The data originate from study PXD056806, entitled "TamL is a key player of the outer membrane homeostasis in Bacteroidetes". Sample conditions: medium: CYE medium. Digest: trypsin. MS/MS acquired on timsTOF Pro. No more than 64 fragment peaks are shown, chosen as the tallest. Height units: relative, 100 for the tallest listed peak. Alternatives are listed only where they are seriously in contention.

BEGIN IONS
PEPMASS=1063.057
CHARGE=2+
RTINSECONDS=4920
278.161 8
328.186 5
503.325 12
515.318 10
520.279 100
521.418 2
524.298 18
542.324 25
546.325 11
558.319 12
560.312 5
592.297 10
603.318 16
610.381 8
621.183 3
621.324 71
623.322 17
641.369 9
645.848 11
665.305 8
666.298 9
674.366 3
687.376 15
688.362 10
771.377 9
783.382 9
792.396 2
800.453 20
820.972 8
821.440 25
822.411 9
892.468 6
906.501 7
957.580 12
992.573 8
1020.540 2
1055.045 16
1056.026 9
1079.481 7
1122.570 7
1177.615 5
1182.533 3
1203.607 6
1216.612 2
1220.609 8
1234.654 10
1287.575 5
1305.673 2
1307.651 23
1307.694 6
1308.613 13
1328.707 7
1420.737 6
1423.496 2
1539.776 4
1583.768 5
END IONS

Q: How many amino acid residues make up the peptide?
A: Residue count: 19.

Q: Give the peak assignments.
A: 520.279 = y4, 621.324 = y5 +T, 821.440 = y7 +SI, 892.468 = y8 +A, 1220.609 = y11 +DNV, 1307.651 = y12 +S, 1420.737 = y13 +L, 1583.768 = y14 +Y, 792.396 = y14++, 542.324 = b5, 1020.540 = b9, 603.318 = y5-H2O, 1203.607 = y11-NH3, 783.382 = y14-H2O++, 524.298 = b5-H2O, 687.376 = b6-H2O, 800.453 = b7-H2O, 1216.612 = b11-NH3, 503.325 = LLYL internal

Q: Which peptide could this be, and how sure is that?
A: ESVLLYLSDNVASITPEFK
How sure: almost certain

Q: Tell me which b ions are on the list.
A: b5 and b9.

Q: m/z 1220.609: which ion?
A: m/z 1220.609 represents y11, namely the last 11 residues (DNVASITPEFK), charge 1+.

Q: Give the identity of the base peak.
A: Peak m/z 520.279 -> y4: the last 4 residues (PEFK), charge 1+.

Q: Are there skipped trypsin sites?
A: It has none.